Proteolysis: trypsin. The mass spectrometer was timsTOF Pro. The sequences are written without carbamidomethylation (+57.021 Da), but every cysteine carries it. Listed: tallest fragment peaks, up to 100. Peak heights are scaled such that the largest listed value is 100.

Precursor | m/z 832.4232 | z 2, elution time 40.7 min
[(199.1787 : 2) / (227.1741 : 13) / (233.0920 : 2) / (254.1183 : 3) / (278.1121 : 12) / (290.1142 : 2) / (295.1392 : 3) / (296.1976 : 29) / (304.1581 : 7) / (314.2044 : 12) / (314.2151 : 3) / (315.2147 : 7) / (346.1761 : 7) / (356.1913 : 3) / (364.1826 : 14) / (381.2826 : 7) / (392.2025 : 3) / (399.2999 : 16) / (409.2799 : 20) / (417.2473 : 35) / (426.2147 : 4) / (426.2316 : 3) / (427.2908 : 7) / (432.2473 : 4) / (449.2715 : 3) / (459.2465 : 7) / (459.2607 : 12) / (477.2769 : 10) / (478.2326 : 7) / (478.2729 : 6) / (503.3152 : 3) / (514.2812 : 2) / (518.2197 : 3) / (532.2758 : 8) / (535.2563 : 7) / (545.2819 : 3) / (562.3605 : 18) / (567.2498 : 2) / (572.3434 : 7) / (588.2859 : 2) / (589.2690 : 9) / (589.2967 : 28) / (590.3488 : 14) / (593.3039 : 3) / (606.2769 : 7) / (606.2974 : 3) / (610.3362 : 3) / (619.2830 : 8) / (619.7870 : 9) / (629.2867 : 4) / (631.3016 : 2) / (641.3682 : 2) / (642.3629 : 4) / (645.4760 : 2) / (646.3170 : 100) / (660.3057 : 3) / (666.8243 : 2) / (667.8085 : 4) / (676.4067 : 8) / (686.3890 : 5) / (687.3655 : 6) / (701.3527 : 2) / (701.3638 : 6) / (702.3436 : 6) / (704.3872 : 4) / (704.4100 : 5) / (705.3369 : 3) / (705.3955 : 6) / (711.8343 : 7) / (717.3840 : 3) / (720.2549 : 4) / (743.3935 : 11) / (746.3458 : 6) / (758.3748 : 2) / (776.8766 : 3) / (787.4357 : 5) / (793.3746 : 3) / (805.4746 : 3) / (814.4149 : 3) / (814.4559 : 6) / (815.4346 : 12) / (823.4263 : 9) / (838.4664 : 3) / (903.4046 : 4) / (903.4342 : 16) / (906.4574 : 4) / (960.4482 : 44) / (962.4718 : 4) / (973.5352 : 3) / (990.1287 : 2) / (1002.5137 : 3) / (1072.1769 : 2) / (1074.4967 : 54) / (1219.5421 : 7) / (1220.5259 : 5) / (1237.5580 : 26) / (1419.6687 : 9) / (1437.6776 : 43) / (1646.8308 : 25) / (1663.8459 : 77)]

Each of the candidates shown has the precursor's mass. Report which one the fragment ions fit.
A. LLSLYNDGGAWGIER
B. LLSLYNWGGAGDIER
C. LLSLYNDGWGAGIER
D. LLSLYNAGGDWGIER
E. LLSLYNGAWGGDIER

E, namely LLSLYNGAWGGDIER. The b and y ions that match come to 12 for A, 14 for B, 12 for C, 12 for D and 16 for E.

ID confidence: very strong
Fragment annotation:
304.1581 → y2
417.2473 → y3
532.2758 → y4
589.2967 → y5
646.3170 → y6
903.4342 → y8
960.4482 → y9
1074.4967 → y10
1237.5580 → y11
619.2830 → y11++
1437.6776 → y13
227.1741 → b2
314.2044 → b3
427.2908 → b4
590.3488 → b5
704.3872 → b6
629.2867 → y6-NH3
1219.5421 → y11-H2O
1220.5259 → y11-NH3
666.8243 → y12-H2O++
1419.6687 → y13-H2O
296.1976 → b3-H2O
409.2799 → b4-H2O
572.3434 → b5-H2O
686.3890 → b6-H2O
687.3655 → b6-NH3
814.4559 → b8-H2O
815.4346 → b8-NH3
199.1787 → a2
562.3605 → a5
676.4067 → a6
823.4263 → parent-H2O++
1663.8459 → parent
278.1121 → internal-YN
478.2326 → internal-SLYN
619.7870 → y11++ isotope